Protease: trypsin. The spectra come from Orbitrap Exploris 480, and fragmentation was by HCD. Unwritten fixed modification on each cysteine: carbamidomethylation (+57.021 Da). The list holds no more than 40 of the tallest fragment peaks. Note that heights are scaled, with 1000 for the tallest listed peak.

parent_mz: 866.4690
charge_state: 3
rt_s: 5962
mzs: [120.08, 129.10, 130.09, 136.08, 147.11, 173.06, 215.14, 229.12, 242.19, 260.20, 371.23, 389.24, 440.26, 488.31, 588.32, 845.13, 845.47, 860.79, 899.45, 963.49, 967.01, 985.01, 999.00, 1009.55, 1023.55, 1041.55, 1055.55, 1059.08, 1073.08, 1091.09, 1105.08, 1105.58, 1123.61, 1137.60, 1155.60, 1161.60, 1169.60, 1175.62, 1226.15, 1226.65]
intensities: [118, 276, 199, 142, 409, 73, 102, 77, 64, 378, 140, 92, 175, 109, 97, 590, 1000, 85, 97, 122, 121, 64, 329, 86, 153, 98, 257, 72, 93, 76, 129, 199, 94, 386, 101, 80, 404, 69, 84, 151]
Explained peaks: nothing assigned
Best match: unassigned